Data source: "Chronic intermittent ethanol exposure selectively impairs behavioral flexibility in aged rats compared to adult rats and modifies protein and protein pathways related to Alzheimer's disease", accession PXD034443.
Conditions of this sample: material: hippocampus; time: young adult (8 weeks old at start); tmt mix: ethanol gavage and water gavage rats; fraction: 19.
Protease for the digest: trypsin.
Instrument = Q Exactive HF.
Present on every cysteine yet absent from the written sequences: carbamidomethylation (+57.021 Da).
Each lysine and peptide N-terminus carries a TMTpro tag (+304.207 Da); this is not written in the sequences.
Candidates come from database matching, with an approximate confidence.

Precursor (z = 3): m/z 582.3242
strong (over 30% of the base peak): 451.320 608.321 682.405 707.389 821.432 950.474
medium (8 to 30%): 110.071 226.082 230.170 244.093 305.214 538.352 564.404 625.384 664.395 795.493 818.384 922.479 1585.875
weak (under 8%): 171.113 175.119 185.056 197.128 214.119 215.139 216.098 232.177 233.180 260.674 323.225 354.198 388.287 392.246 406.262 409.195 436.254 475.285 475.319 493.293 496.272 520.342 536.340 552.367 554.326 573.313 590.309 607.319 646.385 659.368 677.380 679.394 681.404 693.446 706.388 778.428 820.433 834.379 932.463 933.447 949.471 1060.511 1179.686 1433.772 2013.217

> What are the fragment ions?
451.320 (y1+) | 538.352 (y2+) | 625.384 (y3+) | 682.405 (y4+) | 795.493 (y5+) | 406.262 (b1+) | 493.293 (b2+) | 608.321 (b3+) | 707.389 (b4+) | 821.432 (b5+) | 950.474 (b6+) | 520.342 (y2-H2O+) | 260.674 (y2-H2O++) | 664.395 (y4-H2O+) | 475.285 (b2-H2O+) | 590.309 (b3-H2O+) | 932.463 (b6-H2O+) | 933.447 (b6-NH3+) | 679.394 (a4+) | 922.479 (a6+) | 171.113 (internal IG) | 214.119 (internal VN) | 216.098 (internal NE-CO) | 226.082 (internal NE-H2O) | 244.093 (internal NE) | 305.214 (whole tag)

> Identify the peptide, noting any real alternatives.
TSDVNEIGSSK (99%)

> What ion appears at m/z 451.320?
Assignment for m/z 451.320: y1+, i.e. the last residue (K), charge 1+.

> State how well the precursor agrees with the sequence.
Against the calculated m/z of 582.3239, the error is +0.4 ppm.